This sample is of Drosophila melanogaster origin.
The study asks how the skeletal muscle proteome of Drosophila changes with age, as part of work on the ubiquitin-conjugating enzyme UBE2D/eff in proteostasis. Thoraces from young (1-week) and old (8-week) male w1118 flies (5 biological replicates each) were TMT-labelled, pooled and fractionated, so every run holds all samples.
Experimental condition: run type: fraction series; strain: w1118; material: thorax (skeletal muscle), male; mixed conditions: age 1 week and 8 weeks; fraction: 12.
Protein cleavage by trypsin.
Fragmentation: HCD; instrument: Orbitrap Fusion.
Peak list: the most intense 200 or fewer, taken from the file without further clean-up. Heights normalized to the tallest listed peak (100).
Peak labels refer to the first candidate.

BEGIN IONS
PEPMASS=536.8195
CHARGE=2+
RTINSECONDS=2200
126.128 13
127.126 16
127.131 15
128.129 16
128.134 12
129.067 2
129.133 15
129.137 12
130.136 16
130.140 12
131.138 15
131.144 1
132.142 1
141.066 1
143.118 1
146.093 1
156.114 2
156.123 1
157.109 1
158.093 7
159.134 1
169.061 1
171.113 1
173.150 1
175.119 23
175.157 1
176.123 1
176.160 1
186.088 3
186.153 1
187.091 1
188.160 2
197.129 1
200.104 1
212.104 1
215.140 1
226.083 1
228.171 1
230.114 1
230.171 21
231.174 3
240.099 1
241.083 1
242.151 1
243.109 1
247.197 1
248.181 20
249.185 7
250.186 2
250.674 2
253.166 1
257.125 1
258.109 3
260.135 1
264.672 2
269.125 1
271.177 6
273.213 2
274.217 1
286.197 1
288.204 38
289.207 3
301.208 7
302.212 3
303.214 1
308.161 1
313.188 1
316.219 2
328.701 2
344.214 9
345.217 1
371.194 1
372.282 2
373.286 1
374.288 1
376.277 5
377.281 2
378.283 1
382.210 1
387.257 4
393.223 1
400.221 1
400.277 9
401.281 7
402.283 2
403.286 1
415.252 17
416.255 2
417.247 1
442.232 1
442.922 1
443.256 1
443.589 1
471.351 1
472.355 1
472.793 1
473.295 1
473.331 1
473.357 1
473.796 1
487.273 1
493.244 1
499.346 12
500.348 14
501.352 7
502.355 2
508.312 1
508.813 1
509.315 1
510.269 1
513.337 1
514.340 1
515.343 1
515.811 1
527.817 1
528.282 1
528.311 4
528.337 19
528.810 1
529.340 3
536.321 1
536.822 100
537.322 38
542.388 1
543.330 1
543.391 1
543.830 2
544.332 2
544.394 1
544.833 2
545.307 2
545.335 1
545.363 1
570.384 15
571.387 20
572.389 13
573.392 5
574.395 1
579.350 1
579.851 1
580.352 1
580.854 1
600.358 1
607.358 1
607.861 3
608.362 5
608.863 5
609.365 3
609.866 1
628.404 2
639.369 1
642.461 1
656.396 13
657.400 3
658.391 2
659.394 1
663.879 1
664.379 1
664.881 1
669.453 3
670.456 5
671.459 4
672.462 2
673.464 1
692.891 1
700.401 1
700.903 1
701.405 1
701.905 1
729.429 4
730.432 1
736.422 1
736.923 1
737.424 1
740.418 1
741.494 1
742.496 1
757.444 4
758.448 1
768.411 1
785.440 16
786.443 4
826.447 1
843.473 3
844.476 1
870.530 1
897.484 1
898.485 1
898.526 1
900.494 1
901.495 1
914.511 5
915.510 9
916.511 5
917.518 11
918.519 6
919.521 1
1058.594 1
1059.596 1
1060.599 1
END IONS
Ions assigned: 175.12 y1 +R, 288.20 y2 +L, 417.25 y3 +E, 545.31 y4 +Q, 658.39 y5 +I, 729.43 y6 +A, 344.21 b1 +[+229.1629]-N, 415.25 b2 +A, 528.34 b3 +I, 656.40 b4 +Q, 785.44 b5 +E, 898.53 b6 +L, 157.11 y1-H2O, 158.09 y1-NH3, 271.18 y2-NH3, 400.22 y3-NH3, 528.28 y4-NH3, 639.37 b4-NH3, 768.41 b5-NH3, 316.22 a1, 387.26 a2, 628.40 a4, 757.44 a5, 870.53 a6, 527.82 prec-H2O 2+, 528.31 prec-NH3 2+, 536.82 prec 2+, 230.11 internal QE-CO, 240.10 internal QE-H2O, 242.15 internal IQ, 258.11 internal QE, 313.19 internal AIQ, 371.19 internal IQE, 442.23 internal AIQE, 230.17 whole tag, 126.13 tag reporter, 127.13 tag reporter, 127.13 tag reporter, 128.13 tag reporter, 128.13 tag reporter, 129.13 tag reporter, 129.14 tag reporter, 130.14 tag reporter, 130.14 tag reporter, 131.14 tag reporter, 131.14 tag reporter, 132.14 tag reporter isotope, 176.12 y1 isotope, 231.17 whole tag isotope, 289.21 y2 isotope, 345.22 b1 isotope, 416.26 b2 isotope, 528.81 prec-NH3 2+ isotope, 529.34 b3 isotope, 537.32 prec 2+ isotope, 657.40 b4 isotope, 659.39 y5 isotope, 730.43 y6 isotope, 758.45 a5 isotope, 786.44 b5 isotope
Proposed sequence: [+229.1629]-NAIQELR (confidence 99%)
PTMs: a TMT 6/10/11-plex tag on the N-terminus | Formula: C43[13C]4H82N13[15N]O14 | Error: +0.5 ppm | Bonds covered: 6 of 6